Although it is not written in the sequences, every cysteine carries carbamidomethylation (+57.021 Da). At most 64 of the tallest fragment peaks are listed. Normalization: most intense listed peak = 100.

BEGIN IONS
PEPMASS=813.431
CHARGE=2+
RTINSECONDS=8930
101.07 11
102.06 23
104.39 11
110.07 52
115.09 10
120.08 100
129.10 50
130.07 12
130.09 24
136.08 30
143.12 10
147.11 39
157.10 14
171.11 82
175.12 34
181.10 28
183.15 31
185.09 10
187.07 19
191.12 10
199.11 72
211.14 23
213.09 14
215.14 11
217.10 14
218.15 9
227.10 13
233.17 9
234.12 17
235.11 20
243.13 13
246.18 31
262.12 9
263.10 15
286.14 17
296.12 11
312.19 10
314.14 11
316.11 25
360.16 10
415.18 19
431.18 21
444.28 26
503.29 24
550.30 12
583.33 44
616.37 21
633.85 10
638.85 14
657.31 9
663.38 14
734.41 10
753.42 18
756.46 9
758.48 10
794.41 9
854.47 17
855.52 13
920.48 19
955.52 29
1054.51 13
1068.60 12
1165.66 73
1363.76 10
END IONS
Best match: FDPTPLTTHIAGEVK
P(correct): 0.99
Close rivals: -
Chemical formula: C74H116N18O23; Bond coverage: 11 of 14; Taxon: Bordetella bronchiseptica; Precursor neutral mass: 1624.847 Da; Stretches of unproven order: F1-D2, A11-E13
Fragment ions:
102.06 imm E
110.07 imm H
120.08 imm F
129.10 y1-H2O
130.09 y1-NH3
147.11 y1
235.11 a2
246.18 y2
263.10 b2
286.14 int(GEV)
296.12 int(DPT-H2O)
312.19 int(TPL)
314.14 int(DPT)
360.16 b3
503.29 y5
550.30 int(PLTTH)
583.33 y11^2
616.37 y6
663.38 int(PLTTHI)
753.42 y7
854.47 y8
955.52 y9
1068.60 y10
1165.66 y11
1363.76 y13

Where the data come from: Species of origin: Bordetella bronchiseptica. Sample conditions: material: cells; medium: Stainer-Scholte medium. The protein sample was treated with trypsin for digestion. The data come from Q Exactive.